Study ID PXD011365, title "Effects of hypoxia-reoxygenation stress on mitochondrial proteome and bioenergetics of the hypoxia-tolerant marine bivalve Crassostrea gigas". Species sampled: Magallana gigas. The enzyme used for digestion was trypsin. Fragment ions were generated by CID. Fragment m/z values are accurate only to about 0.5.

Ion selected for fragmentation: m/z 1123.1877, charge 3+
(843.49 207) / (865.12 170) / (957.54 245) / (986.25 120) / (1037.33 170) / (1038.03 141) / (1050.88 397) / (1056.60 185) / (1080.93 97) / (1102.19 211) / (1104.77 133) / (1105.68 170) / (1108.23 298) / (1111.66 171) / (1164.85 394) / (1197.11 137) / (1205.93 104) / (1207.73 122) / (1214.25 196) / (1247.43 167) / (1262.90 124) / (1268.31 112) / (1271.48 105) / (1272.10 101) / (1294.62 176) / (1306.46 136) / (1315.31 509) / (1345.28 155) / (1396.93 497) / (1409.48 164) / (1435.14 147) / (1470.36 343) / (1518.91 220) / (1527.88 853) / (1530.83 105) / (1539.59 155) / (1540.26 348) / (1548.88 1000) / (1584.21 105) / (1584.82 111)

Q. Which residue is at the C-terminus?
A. Arginine [R].

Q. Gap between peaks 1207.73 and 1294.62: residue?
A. Peak-to-peak difference 86.89; matches serine (S), residue mass 87.03.

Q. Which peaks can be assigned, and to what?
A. y7 (843.49); y14²⁺ (865.12); y8 (957.54); y16²⁺ (986.25); y17²⁺ (1050.88); b18²⁺ (1080.93); y18²⁺ (1108.23); y19²⁺ (1164.85); b20-H2O²⁺ (1197.11); b20²⁺ or y20-NH3²⁺ (1205.93); y10 (1207.73); y20²⁺ (1214.25); y21²⁺ (1271.48); y11 (1294.62); y22²⁺ (1315.31); y23²⁺ (1396.93); y12 (1409.48); b24²⁺ (1435.14); y24²⁺ (1470.36); y25²⁺ (1527.88); b26²⁺ (1548.88); y26²⁺ (1584.21)

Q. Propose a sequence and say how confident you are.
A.
1) SLIDM[Oxidation]YSDVLDELERYDSSYNTQDNLPR [99%]